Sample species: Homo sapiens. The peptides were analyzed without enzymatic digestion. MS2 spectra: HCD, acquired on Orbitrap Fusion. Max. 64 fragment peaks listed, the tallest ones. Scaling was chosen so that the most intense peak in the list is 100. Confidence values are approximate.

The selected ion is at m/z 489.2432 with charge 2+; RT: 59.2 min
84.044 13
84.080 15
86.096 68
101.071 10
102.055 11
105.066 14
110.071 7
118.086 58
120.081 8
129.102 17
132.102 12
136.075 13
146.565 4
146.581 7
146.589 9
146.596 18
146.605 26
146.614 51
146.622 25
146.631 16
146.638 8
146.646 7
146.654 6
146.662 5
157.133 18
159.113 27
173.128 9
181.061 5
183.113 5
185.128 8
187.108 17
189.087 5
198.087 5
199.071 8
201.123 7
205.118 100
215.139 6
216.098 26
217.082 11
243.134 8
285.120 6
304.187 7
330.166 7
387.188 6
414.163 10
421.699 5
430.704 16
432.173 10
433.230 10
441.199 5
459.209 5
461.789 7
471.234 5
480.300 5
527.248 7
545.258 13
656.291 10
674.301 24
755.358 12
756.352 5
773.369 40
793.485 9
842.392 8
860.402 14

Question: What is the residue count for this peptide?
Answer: It has 9 residues.

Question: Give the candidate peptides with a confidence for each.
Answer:
1) SQSEIEVSV	firm

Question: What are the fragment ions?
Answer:
84.044	E-H2O immonium
86.096	L/I immonium
101.071	Q immonium
102.055	E immonium
118.086	y1+
187.108	y2-H2O+
189.087	int SE-CO
198.087	b2-H2O+
199.071	b2-NH3+
205.118	y2+
215.139	int EI-CO
216.098	b2+
217.082	int SE
243.134	int EI
285.120	b3-H2O+
304.187	y3+
330.166	int SEI
414.163	b4-H2O+
432.173	b4+
433.230	y4+
459.209	int SEIE
527.248	b5-H2O+
545.258	b5+
656.291	b6-H2O+
674.301	b6+
755.358	b7-H2O+
773.369	b7+
842.392	b8-H2O+
860.402	b8+

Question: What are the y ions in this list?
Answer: y1, y2, y3 and y4.

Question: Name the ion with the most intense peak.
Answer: Identity of m/z 205.118: y2+ - the last 2 residues (SV), charge 1+.

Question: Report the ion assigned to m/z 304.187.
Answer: m/z 304.187 represents y3+, namely the last 3 residues (VSV), charge 1+.